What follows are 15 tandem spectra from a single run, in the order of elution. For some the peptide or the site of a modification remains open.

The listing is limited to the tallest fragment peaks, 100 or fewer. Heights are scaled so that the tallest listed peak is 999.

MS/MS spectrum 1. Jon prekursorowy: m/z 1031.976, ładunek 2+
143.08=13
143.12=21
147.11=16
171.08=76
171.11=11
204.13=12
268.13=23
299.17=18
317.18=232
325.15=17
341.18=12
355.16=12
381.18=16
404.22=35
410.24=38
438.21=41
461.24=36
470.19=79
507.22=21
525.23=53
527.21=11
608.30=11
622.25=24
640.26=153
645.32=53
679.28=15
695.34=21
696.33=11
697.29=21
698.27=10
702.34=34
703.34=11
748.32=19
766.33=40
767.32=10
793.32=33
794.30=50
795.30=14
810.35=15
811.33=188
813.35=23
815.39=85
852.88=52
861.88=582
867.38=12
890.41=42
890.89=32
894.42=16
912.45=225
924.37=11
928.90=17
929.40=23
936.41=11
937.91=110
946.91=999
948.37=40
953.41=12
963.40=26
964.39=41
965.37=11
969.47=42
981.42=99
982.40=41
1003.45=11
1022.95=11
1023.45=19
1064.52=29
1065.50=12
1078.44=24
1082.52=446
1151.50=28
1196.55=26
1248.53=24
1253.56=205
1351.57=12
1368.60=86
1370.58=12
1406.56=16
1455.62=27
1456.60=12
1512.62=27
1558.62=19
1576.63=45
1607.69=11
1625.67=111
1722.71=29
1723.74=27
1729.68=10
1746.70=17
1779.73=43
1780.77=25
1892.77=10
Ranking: {"AEFIM(+15.99)SATPTMGNTDFWK": 0.40, "none of these": 0.60}
Precursor neutral mass: 2061.937 Da
Peak identities:
y1 +K: 147.11
y5: 696.33
y12: 1368.60
b4: 461.24
b7 +M(+15.99)SA: 766.33
b8 +T: 867.38
b10 +PT: 1065.50
b11 +M: 1196.55
b12 +G: 1253.56
y8-NH3: 981.42
y12-NH3: 1351.57
y14-NH3²⁺: 793.32
b7-CH4SO: 702.34
b7-H2O: 748.32
precursor-H2O²⁺: 1022.95
precursor-NH3²⁺: 1023.45

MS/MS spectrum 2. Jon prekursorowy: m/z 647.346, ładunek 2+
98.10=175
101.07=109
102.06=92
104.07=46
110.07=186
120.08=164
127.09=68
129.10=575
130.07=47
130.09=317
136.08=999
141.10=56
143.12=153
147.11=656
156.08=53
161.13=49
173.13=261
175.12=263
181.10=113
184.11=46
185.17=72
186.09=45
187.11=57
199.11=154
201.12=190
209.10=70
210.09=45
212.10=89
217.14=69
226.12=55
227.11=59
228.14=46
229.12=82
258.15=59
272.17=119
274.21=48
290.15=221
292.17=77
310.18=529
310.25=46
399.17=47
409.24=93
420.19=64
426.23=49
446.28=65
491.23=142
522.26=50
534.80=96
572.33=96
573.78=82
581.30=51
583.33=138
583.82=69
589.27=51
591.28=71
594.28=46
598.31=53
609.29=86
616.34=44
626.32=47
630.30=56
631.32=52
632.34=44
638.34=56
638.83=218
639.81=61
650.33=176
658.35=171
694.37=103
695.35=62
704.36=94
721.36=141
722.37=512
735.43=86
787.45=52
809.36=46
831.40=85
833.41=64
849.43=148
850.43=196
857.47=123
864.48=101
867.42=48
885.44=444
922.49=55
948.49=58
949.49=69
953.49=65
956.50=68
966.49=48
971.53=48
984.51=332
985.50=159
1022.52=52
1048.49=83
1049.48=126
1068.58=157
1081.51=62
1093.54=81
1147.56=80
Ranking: {"K(+14.02)ESYSIYVYK": 0.80, "KE(+14.02)SYSIYVYK": 0.05}
The fragments leave the site open.
Precursor neutral mass: 1292.677 Da
Peak identities under the best match:
y1 +K: 147.11
y2 +Y: 310.18
y3 +V: 409.24
y8: 1022.52
b2 +K(+14.02)E: 272.17
b4 +SY: 522.26
b5 +S: 609.29
b6 +I: 722.37
b7 +Y: 885.44
b8 +V: 984.51
b9 +Y: 1147.56
y1-H2O: 129.10
y1-NH3: 130.09
y2-H2O: 292.17
b5-H2O: 591.28
b6-H2O: 704.36
b7-H2O: 867.42
b8-H2O: 966.49
precursor-H2O²⁺: 638.34
precursor-NH3²⁺: 638.83
E immonium: 102.06
Y immonium: 136.08

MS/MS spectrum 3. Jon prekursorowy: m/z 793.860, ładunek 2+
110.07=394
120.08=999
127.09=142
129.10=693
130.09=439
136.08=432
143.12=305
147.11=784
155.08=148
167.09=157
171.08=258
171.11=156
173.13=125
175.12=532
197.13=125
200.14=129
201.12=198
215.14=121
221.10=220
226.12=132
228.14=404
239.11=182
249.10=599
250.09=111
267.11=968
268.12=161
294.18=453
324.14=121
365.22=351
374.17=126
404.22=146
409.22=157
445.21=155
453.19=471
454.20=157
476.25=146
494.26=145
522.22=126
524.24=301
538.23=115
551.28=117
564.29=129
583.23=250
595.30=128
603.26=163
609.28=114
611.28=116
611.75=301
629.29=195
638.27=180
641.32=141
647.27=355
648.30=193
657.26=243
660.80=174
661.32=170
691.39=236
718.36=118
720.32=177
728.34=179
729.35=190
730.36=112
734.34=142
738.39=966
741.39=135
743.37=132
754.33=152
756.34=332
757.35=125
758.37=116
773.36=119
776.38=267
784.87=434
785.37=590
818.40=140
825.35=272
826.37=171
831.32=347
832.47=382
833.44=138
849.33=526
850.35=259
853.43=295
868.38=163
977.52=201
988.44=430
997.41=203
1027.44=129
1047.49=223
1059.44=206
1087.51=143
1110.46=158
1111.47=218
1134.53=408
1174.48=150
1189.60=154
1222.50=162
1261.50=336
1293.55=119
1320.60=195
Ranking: {"EHWSH(+57.02)DPFEAFK": 0.65, "EHWSHD(+57.02)PFEAFK": 0.05, "none of these": 0.30}
The fragments leave the site open.
Precursor neutral mass: 1585.705 Da
Peak identities under the best match:
y1 +K: 147.11
y2 +F: 294.18
y3 +A: 365.22
y4 +E: 494.26
y5 +F: 641.32
y6 +P: 738.39
y8 +H(+57.02)D: 1047.49
y8²⁺: 524.24
y9 +S: 1134.53
y10 +W: 1320.60
y10²⁺: 660.80
y11²⁺ +H: 729.35
b2 +EH: 267.11
b3 +W: 453.19
b6 +SH(+57.02)D: 849.33
b9 +PFE: 1222.50
b9²⁺: 611.75
b10 +A: 1293.55
b10²⁺: 647.27
y1-H2O: 129.10
y1-NH3: 130.09
y4-H2O: 476.25
y11-H2O²⁺: 720.32
b2-H2O: 249.10
b4-H2O: 522.22
b6-H2O: 831.32
b8-H2O²⁺: 538.23
b10-H2O²⁺: 638.27
a2: 239.11
precursor-H2O²⁺: 784.87
int. PFE: 374.17
int. PFEA: 445.21
int. WSH(+57.02)D: 583.23
H immonium: 110.07
F immonium: 120.08
precursor-H2O²⁺+i: 785.37

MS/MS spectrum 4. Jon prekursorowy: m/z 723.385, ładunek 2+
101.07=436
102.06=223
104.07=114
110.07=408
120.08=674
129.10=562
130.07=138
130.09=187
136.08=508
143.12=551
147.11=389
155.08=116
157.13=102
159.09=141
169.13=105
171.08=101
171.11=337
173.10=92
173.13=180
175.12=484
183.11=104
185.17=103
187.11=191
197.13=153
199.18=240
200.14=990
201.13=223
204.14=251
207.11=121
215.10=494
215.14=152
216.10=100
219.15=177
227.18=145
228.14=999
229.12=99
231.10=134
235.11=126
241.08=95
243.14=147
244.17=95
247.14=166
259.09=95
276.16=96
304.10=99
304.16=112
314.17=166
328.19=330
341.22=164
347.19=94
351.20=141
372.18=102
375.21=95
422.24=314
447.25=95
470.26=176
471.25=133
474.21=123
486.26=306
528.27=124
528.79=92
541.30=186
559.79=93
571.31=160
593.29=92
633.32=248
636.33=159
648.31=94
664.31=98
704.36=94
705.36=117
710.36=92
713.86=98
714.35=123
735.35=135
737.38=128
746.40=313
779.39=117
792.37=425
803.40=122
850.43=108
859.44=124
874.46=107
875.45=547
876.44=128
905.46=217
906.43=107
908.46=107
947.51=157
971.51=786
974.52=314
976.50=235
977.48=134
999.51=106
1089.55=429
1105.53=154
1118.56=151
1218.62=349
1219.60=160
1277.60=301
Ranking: {"(+57.02)-AVLEALGSC(+57.02)LNNK": 0.70, "none of these": 0.30}
Precursor neutral mass: 1444.755 Da
Peak identities:
y1 +K: 147.11
y5: 648.31
y6 +S: 735.35
y7 +G: 792.37
y8 +L: 905.46
y9 +A: 976.50
y10 +E: 1105.53
y11 +L: 1218.62
b2 +(+57.02)-AV: 228.14
b3 +L: 341.22
b4 +E: 470.26
b5 +A: 541.30
y1-H2O: 129.10
y1-NH3: 130.09
y4-NH3: 471.25
a1: 101.07
a2: 200.14
int. LEA: 314.17
E immonium: 102.06

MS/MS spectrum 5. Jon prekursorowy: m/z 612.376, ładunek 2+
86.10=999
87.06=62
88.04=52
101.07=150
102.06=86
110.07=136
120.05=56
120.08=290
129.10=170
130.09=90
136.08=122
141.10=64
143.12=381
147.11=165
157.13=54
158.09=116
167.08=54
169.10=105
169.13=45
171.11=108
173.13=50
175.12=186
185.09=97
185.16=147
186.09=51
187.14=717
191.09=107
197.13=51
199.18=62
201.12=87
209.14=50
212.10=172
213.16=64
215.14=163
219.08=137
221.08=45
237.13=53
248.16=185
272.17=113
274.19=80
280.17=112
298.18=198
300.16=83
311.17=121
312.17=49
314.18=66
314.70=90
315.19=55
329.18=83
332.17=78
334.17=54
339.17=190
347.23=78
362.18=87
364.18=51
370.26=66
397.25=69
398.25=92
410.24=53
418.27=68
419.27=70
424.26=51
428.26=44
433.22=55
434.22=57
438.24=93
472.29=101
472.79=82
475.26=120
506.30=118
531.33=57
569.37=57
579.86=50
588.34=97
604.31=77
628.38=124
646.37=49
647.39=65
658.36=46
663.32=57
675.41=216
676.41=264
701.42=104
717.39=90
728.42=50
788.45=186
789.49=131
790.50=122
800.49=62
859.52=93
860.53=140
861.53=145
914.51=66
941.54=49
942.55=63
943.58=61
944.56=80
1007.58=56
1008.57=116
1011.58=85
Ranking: {"IVPNVLLE(+14.02)QGK": 0.65, "none of these": 0.35}
Precursor neutral mass: 1222.737 Da
Peak identities:
y1 +K: 147.11
y5: 588.34
y6 +L: 701.42
y7 +V: 800.49
y9 +PN: 1011.58
y9²⁺: 506.30
b2 +IV: 213.16
b4 +PN: 424.26
y1-H2O: 129.10
y1-NH3: 130.09
y3-H2O: 314.18
a2: 185.16
L/I immonium: 86.10
N immonium: 87.06
Q immonium: 101.07

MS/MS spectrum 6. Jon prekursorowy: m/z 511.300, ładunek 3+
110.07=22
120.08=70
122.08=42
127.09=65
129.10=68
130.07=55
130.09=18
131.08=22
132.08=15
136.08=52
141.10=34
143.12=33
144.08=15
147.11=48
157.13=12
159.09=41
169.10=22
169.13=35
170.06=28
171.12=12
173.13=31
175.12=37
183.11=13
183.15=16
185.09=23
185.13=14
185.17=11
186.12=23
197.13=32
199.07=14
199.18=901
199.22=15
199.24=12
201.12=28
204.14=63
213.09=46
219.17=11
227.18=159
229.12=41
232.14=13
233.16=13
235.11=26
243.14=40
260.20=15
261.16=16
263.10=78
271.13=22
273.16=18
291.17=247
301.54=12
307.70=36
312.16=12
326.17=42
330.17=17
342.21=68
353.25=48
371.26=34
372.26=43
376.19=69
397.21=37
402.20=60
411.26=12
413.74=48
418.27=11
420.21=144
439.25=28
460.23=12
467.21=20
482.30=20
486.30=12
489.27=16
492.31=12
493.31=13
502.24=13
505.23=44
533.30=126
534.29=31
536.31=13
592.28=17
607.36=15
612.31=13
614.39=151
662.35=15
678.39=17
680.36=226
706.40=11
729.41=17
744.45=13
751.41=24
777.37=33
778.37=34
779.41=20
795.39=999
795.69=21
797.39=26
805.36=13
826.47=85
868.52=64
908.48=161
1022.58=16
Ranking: {"APLDIPVPDPVK(+14.02)EK": 0.30, "APLDIPVPDPVKE(+14.02)K": 0.10, "none of these": 0.60}
The fragments leave the site open.
Precursor neutral mass: 1530.878 Da
Peak identities under the best match:
y1 +K: 147.11
y3 +K(+14.02)E: 418.27
y5 +PV: 614.39
y5²⁺: 307.70
y6 +D: 729.41
y7 +P: 826.47
y7²⁺: 413.74
y9 +PV: 1022.58
b2 +AP: 169.10
b4 +LD: 397.21
b6 +IP: 607.36
b7 +V: 706.40
y1-H2O: 129.10
y1-NH3: 130.09
y2-NH3²⁺: 130.07
y3-NH3²⁺: 201.12
a2: 141.10

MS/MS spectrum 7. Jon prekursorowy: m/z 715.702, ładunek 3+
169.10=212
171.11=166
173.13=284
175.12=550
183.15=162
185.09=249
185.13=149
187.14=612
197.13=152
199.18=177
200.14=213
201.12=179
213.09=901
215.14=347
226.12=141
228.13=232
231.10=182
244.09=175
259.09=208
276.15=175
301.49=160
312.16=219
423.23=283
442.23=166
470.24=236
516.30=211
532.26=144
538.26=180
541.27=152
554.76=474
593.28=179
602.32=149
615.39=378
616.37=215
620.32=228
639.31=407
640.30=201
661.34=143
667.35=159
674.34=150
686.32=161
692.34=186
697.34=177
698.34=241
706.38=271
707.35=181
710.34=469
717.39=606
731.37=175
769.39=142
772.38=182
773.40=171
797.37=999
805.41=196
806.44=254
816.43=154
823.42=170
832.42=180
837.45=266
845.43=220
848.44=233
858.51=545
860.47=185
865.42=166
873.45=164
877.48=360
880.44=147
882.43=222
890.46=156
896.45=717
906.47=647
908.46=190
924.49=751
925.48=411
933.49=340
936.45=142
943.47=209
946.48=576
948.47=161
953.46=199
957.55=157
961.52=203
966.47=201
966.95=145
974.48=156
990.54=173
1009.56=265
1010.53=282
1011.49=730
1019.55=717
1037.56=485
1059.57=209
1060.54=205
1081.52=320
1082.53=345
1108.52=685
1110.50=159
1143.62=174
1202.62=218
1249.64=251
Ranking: {"TIVLH(+57.02)DTSLPDVSATDFEK": 0.65, "TIVLHD(+57.02)TSLPDVSATDFEK": 0.05, "none of these": 0.30}
The fragments leave the site open.
Precursor neutral mass: 2144.084 Da
Peak identities under the best match:
y2 +EK: 276.15
y3 +F: 423.23
y4 +D: 538.26
y5 +T: 639.31
y6 +A: 710.34
y7 +S: 797.37
y8 +V: 896.45
y9 +D: 1011.49
y10 +P: 1108.52
y10²⁺: 554.76
b2 +TI: 215.14
b7: 837.45
b8 +S: 924.49
b9 +L: 1037.56
b11 +PD: 1249.64
y6-H2O: 692.34
b2-H2O: 197.13
b8-H2O: 906.47
b9-H2O: 1019.55
a2: 187.14
int. PDV: 312.16

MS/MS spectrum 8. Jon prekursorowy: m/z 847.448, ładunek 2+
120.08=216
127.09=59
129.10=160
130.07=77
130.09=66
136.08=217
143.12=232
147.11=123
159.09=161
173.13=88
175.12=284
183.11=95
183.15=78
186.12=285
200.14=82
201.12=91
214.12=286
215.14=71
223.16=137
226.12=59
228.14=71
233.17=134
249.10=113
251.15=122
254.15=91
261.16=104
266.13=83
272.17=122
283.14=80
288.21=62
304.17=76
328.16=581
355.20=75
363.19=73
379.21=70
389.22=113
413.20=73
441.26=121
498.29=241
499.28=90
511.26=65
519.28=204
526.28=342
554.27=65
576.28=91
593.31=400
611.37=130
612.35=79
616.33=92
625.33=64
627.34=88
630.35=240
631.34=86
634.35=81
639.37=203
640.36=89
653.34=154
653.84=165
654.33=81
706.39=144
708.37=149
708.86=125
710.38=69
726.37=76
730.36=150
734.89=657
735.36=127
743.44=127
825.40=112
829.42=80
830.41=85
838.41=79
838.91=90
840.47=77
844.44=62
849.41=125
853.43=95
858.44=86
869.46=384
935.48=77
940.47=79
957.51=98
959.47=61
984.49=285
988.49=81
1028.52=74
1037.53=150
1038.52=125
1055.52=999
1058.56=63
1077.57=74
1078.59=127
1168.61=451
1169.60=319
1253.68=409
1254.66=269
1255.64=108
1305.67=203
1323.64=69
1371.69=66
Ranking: {"LFQHIADYLPSYAR": 0.99}
Theoretical neutral mass: 1692.8624 Da | Taxon: Homo sapiens | Precursor neutral mass: 1692.881 Da
Peak identities:
y1 +R: 175.12
y5: 593.31
y6 +L: 706.39
y7 +Y: 869.46
y8 +D: 984.49
y9 +A: 1055.52
y10 +I: 1168.61
y11 +H: 1305.67
y11²⁺: 653.34
b2 +LF: 261.16
b3 +Q: 389.22
b4 +H: 526.28
b5 +I: 639.37
b8 +ADY: 988.49
y5-NH3: 576.28
y12-H2O²⁺: 708.37
y12-NH3²⁺: 708.86
a2: 233.17
a4: 498.29
a5: 611.37
int. QHI: 379.21
int. FQH: 413.20
F immonium: 120.08
Y immonium: 136.08
y11²⁺+i: 653.84

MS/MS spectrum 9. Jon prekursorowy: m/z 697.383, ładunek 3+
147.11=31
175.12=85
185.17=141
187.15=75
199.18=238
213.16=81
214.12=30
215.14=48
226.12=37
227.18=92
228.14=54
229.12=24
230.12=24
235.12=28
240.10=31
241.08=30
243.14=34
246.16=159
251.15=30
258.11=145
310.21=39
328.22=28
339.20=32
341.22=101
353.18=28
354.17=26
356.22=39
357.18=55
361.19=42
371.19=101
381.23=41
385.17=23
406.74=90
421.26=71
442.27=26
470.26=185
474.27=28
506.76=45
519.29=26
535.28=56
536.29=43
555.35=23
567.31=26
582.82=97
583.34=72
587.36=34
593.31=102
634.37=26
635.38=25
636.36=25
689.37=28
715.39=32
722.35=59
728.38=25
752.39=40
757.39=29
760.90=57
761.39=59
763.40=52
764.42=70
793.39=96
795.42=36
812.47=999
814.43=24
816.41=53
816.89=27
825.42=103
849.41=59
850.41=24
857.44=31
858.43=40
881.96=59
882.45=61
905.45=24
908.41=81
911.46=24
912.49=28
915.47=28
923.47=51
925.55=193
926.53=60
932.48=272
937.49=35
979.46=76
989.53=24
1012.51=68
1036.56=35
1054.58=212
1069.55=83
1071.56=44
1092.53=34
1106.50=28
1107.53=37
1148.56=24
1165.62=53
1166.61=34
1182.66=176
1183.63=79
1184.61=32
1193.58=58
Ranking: {"LITLEQGK(+14.02)TLADAEGDVFR": 0.80, "LITLE(+14.02)QGKTLADAEGDVFR": 0.05, "none of these": 0.15}
The fragments leave the site open.
Taxon: Homo sapiens | Precursor neutral mass: 2089.127 Da
Peak identities under the best match:
y1 +R: 175.12
y3 +VF: 421.26
y5 +GD: 593.31
y6 +E: 722.35
y7 +A: 793.39
y8 +D: 908.41
y9 +A: 979.46
y10 +L: 1092.53
y11 +T: 1193.58
y14²⁺ +QGK(+14.02): 760.90
y15²⁺ +E: 825.42
y16²⁺ +L: 881.96
y17²⁺ +T: 932.48
b2 +LI: 227.18
b3 +T: 328.22
y15-H2O²⁺: 816.41
y15-NH3²⁺: 816.89
y17-H2O²⁺: 923.47
b3-H2O: 310.21
b11-NH3²⁺: 583.34
a2: 199.18
int. ADA: 258.11
int. LEQ-H2O: 353.18
int. LEQ: 371.19

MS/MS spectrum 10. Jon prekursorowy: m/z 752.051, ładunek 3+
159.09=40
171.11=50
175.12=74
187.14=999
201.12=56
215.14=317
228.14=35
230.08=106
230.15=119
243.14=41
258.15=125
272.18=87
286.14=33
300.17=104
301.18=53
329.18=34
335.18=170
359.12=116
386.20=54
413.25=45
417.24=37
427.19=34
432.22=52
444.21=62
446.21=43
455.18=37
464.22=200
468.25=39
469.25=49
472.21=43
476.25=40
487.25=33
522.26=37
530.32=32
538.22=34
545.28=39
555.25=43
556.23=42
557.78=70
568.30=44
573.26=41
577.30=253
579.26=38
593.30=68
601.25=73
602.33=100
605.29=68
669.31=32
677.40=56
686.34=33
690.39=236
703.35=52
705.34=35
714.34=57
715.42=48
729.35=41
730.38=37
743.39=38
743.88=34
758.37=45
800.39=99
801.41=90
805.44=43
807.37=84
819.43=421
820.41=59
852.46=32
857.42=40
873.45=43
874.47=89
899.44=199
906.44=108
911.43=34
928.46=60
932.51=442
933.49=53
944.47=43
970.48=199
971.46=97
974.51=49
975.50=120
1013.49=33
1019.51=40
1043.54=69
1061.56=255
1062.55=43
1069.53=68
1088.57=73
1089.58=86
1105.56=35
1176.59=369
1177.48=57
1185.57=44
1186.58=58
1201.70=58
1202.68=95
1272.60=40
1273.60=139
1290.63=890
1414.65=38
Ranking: {"(+57.02)-TVQPKPDYGAAVAFFEETAR": 0.35, "none of these": 0.65}
Precursor neutral mass: 2253.131 Da
Peak identities:
y1 +R: 175.12
y4 +ETA: 476.25
y5 +E: 605.29
y7 +FF: 899.44
y8 +A: 970.48
y9 +V: 1069.53
b2 +(+57.02)-TV: 258.15
b3 +Q: 386.20
b9²⁺: 522.26
b10²⁺ +A: 557.78
b11 +A: 1185.57
b11²⁺: 593.30
y13-NH3: 1414.65
b6-H2O: 690.39
a2: 230.15
b11+i: 1186.58

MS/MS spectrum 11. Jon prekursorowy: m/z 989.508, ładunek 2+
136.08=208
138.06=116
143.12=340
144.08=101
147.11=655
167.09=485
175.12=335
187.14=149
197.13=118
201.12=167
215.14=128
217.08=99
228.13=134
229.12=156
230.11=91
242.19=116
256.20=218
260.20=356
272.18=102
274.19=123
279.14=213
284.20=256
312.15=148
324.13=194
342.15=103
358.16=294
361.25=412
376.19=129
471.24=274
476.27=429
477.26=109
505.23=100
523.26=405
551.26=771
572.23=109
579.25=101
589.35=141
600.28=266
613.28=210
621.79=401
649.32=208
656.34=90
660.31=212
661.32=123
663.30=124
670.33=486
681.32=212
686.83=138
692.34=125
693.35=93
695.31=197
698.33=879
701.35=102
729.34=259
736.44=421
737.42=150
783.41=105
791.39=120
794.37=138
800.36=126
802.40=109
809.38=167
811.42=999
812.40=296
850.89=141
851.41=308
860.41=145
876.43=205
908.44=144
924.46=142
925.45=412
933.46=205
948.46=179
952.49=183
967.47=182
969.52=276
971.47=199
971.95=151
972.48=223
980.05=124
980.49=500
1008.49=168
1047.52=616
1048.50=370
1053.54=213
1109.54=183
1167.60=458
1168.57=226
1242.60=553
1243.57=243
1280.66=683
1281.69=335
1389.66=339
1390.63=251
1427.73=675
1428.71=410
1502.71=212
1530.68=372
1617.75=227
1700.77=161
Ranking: {"LNEH(+57.02)FLNTTDFLDTIK": 0.65, "LNE(+57.02)HFLNTTDFLDTIK": 0.10, "none of these": 0.25}
The fragments leave the site open.
Precursor neutral mass: 1977.001 Da
Peak identities under the best match:
y1 +K: 147.11
y2 +I: 260.20
y3 +T: 361.25
y4 +D: 476.27
y5 +L: 589.35
y6 +F: 736.44
y8 +TD: 952.49
y9 +T: 1053.54
y10 +N: 1167.60
y11 +L: 1280.66
y12 +F: 1427.73
b2 +LN: 228.13
b4 +EH(+57.02): 551.26
b5 +F: 698.33
b6 +L: 811.42
b7 +N: 925.45
b10 +TTD: 1242.60
b10²⁺: 621.79
b11 +F: 1389.66
b11²⁺: 695.31
b12 +L: 1502.71
b13 +D: 1617.75
b13²⁺: 809.38
y13-H2O²⁺: 802.40
y15-NH3²⁺: 924.46
b6-NH3: 794.37
b7-NH3: 908.44
b8-H2O: 1008.49
b8-NH3²⁺: 505.23
b9-H2O: 1109.54
b10-NH3²⁺: 613.28
b11-NH3²⁺: 686.83
b14-H2O: 1700.77
b14-H2O²⁺: 850.89
a4: 523.26
a5: 670.33
a6: 783.41
precursor-H2O²⁺: 980.49
int. TI-CO: 187.14
int. TI-H2O: 197.13
int. LD-CO: 201.12
int. TI: 215.14
int. TD: 217.08
int. LD: 229.12

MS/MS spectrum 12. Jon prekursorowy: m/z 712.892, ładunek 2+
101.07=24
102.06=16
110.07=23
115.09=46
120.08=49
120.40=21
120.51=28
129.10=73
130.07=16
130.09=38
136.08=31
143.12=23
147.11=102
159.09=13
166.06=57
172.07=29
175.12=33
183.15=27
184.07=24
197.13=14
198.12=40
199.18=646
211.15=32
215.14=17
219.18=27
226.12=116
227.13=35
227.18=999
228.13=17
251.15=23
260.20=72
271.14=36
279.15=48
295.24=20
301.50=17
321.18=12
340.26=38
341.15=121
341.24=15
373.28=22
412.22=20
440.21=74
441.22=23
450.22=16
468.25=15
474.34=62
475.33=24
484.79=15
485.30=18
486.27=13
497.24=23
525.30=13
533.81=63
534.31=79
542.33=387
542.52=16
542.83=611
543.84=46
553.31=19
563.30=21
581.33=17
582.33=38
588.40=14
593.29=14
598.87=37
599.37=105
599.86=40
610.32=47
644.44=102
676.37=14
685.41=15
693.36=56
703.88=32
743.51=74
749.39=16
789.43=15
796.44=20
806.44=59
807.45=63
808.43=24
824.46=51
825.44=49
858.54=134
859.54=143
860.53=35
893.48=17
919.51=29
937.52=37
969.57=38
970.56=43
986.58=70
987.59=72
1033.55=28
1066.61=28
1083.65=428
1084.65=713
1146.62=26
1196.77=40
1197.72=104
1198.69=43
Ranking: {"(+27.99)-HLIEDLIIESSK": 0.40, "none of these": 0.60}
Precursor neutral mass: 1423.769 Da
Peak identities:
y1 +K: 147.11
y3 +SS: 321.18
y4 +E: 450.22
y5 +I: 563.30
y9: 1033.55
y10 +I: 1146.62
b1 +(+27.99)-H: 166.06
b2 +L: 279.15
b6: 749.39
y1-H2O: 129.10
y1-NH3: 130.09
a2: 251.15
precursor-H2O²⁺: 703.88
E immonium: 102.06
H immonium: 110.07

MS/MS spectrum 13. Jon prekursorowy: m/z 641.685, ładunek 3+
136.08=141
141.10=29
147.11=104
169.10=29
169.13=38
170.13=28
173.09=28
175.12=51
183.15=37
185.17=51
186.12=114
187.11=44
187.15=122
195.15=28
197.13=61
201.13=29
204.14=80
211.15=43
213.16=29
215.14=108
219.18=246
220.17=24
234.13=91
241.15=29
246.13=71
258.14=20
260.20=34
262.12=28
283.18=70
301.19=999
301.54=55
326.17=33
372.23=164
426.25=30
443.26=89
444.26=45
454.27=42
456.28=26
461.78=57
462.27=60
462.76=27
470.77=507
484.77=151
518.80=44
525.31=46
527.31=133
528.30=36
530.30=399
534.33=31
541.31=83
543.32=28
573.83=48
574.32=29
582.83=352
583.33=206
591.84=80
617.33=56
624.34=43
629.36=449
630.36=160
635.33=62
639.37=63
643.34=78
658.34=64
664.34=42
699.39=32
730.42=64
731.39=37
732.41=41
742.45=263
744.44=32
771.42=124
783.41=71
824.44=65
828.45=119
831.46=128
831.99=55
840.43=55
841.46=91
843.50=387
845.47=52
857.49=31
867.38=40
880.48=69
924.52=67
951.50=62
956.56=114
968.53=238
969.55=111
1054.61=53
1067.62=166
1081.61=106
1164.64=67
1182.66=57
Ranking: no peptide assigned
Precursor neutral mass: 1922.033 Da

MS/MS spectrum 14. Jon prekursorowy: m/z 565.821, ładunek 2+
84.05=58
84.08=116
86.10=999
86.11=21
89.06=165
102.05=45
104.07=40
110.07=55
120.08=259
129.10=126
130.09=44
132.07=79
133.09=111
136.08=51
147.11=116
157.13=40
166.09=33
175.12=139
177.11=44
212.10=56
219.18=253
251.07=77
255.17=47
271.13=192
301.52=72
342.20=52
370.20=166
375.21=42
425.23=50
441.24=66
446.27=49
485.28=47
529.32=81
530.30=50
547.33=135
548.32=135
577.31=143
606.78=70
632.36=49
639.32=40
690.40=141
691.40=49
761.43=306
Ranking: {"(+27.99)-ELVALMSAIR": 0.90}
Theoretical neutral mass: 1129.6165 Da | Taxon: Homo sapiens | Precursor neutral mass: 1129.627 Da
Peak identities:
y1 +R: 175.12
y4 +SAI: 446.27
y5 +M: 577.31
y6 +L: 690.40
y7 +A: 761.43
b2 +(+27.99)-EL: 271.13
b3 +V: 370.20
b4 +A: 441.24
a3: 342.20
E-H2O immonium: 84.05
L/I immonium: 86.10
E immonium: 102.05

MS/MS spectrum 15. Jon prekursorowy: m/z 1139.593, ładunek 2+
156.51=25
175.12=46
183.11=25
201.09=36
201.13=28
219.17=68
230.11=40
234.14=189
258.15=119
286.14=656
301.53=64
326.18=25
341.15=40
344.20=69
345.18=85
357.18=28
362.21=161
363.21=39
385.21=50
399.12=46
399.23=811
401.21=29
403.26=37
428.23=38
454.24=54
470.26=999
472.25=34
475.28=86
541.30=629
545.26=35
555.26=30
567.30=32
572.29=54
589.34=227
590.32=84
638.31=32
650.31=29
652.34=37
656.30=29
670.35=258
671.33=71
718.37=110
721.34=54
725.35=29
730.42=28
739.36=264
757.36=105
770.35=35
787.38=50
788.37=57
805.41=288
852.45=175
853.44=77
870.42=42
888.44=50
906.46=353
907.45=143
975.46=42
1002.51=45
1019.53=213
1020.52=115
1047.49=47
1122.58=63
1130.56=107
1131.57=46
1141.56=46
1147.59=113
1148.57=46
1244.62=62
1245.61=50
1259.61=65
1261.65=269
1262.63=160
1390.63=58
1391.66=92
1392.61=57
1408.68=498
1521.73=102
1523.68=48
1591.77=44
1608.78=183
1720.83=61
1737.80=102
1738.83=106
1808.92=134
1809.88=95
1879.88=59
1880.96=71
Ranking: {"(+27.99)-SGILAAESIFNQLTSENLQSK": 0.90}
Theoretical neutral mass: 2277.1489 Da | Taxon: Homo sapiens | Precursor neutral mass: 2277.171 Da
Peak identities:
y2 +SK: 234.14
y3 +Q: 362.21
y4 +L: 475.28
y5 +N: 589.34
y6 +E: 718.37
y7 +S: 805.41
y8 +T: 906.46
y9 +L: 1019.53
y10 +Q: 1147.59
y11 +N: 1261.65
y12 +F: 1408.68
y16: 1808.92
b3 +(+27.99)-SGI: 286.14
b4 +L: 399.23
b5 +A: 470.26
b6 +A: 541.30
b7 +E: 670.35
b8 +S: 757.36
b11 +IFN: 1131.57
b12 +Q: 1259.61
y3-H2O: 344.20
y3-NH3: 345.18
y7-H2O: 787.38
y7-NH3: 788.37
y8-H2O: 888.44
y9-NH3: 1002.51
y11-NH3: 1244.62
y12-NH3: 1391.66
y14-NH3: 1591.77
y15-NH3: 1720.83
b7-H2O: 652.34
b8-H2O: 739.36
b9-H2O: 852.45
a3: 258.15
precursor-H2O²⁺: 1130.56
int. SI-H2O: 183.11
int. AE: 201.09
int. SI: 201.13
int. LAAE: 385.21

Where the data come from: Species: Homo sapiens. FFPE sections deparaffinized (xylene, ethanol series), lysed/reduced/alkylated at 99°C, trypsin digested, C18 desalted; EASY-nLC 1200 C18 75 min gradient on Q Exactive HF-X, DDA, HCD. Proteins were digested with trypsin. Peptide fragmentation: HCD.